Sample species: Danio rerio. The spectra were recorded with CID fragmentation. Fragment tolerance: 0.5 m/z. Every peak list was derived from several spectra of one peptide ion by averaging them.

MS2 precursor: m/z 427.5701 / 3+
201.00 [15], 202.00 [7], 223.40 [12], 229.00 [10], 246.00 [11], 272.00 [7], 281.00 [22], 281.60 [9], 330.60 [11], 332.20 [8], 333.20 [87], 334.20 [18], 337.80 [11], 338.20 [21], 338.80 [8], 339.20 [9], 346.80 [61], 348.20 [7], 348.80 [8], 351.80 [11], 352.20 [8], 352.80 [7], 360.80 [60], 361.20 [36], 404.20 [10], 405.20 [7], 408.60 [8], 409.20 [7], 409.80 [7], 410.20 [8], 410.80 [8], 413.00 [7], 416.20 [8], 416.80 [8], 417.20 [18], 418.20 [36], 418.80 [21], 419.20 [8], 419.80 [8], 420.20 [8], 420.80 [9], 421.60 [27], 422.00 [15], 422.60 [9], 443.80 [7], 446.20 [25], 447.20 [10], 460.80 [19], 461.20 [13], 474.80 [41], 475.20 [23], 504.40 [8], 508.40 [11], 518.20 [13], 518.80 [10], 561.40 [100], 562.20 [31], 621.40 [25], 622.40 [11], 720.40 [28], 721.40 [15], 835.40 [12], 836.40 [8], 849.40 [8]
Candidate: AGHLELVDISAR (firm, 99%)
Chemical formula: C55H93N17O18; Calculated mass: 1279.6884 Da; Explained intensity: 46%; Bond coverage: 6 of 11
Assignments: [(246.00, "y2"), (333.20, "y3"), (446.20, "y4"), (561.40, "y5"), (330.60, "y6²⁺"), (404.20, "y11³⁺"), (621.40, "b6"), (720.40, "b7"), (360.80, "b7²⁺"), (835.40, "b8"), (418.20, "b8²⁺"), (474.80, "b9²⁺"), (518.20, "b10²⁺"), (409.20, "b8-H2O²⁺"), (508.40, "y9²⁺ or b5"), (447.20, "y4 13C"), (622.40, "b6 13C"), (721.40, "b7 13C"), (836.40, "b8 13C")]